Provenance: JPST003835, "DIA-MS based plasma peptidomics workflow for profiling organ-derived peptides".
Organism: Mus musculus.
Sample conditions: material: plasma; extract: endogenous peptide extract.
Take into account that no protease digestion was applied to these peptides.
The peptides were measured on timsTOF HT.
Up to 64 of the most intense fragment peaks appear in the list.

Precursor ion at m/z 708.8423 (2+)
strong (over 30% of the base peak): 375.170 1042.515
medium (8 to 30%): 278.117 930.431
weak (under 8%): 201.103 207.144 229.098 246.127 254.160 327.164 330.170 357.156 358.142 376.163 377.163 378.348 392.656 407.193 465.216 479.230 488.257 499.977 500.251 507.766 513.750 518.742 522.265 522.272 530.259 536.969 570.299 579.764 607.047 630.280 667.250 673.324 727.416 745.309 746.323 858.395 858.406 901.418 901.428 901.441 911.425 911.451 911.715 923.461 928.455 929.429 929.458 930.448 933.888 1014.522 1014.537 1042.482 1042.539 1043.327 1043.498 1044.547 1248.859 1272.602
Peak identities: 278.117 is y(2), 375.170 is y(3), 488.257 is y(4), 1014.537 is y(9), 507.766 is y(9)++, 630.280 is b(6), 745.309 is b(7), 858.395 is b(8), 929.429 is b(9), 465.216 is b(9)++, 1042.515 is b(10), 357.156 is y(3)-H2O, 358.142 is y(3)-NH3, 911.425 is b(9)-H2O, 901.441 is a(9), 1014.522 is a(10), 201.103 is internal PM-CO, 229.098 is internal PM
Top hit: GEESRADIAIPMQ
Est. probability: 0.99
Mods: none | Formula: C58H97N17O22S | Share of listed intensity explained: 74% | Neutral mass: 1415.670 Da